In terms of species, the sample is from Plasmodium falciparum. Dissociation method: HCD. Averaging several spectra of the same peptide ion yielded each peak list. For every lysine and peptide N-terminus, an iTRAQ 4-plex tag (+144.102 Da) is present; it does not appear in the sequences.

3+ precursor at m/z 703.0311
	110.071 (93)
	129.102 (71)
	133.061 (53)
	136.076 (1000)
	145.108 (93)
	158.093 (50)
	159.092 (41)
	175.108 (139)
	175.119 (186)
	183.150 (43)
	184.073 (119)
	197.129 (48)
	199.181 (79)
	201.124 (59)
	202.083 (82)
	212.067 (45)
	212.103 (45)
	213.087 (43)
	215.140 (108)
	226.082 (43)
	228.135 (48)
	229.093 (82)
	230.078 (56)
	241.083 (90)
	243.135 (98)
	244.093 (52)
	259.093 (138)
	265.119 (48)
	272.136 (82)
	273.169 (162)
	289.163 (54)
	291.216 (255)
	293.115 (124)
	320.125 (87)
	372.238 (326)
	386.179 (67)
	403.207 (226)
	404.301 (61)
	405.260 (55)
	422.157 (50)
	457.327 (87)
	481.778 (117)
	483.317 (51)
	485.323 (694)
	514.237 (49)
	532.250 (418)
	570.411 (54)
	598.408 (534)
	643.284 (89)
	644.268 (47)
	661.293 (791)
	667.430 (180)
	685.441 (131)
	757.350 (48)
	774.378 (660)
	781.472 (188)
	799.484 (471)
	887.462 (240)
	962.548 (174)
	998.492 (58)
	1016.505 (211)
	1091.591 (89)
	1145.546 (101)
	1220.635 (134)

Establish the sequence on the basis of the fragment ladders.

Neutral precursor mass: 2106.071 Da, from m/z 703.0311 at charge 3+.

y series | from C-terminus | start H2O + H+ (19.018):
y1 175.119: +156.101 = R
y2 289.163: +114.044 = N
y3 403.207: +114.044 = N
y4 532.250: +129.043 = E
y5 661.293: +129.043 = E
y6 774.378: +113.085 = L/I
y7 887.462: +113.084 = L/I
y8 1016.505: +129.043 = E
y9 1145.546: +129.041 = E
The whole peptide (MH+) lies 961.53 above the last y ion, matching a gap that this step does not resolve

b series, N-terminal end first, starting from the mass of a proton (1.007):
b1 273.169: +272.162 = Q with the terminal +144.10
b2 372.238: +99.069 = V
b3 485.323: +113.085 = L/I
b4 598.408: +113.085 = L/I
b5 685.441: +87.033 = S
b6 799.484: +114.043 = N
b7 962.548: +163.064 = Y
b8 1091.591: +129.043 = E
b9 1220.635: +129.044 = E

The matched peptide reads QVLLSNYEELLEENNR and has a calculated mass of 2106.071 Da. The masses do not tell L from I, so that choice is not read from the ladders.

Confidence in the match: very high
Peak identities:
136.076 Imm-Y
145.108 tag ion
158.093 y1-NH3
175.119 y1
184.073 internal SN-H2O
201.124 internal LS
202.083 internal SN
215.140 internal EL-CO
226.082 internal EN-H2O
229.093 internal NN
241.083 internal EE-H2O
243.135 internal EL
244.093 internal EN
259.093 internal EE
265.119 internal YE-CO
272.136 y2-NH3
273.169 b1
289.163 y2
293.115 internal YE
372.238 b2
386.179 y3-NH3
403.207 y3
422.157 internal YEE
457.327 a3
485.323 b3
514.237 y4-H2O
532.250 y4
570.411 a4
598.408 b4
643.284 y5-H2O
644.268 y5-NH3
661.293 y5
667.430 b5-H2O
685.441 b5
757.350 y6-NH3
774.378 y6
781.472 b6-H2O
799.484 b6
887.462 y7
962.548 b7
998.492 y8-H2O
1016.505 y8
1091.591 b8
1145.546 y9
1220.635 b9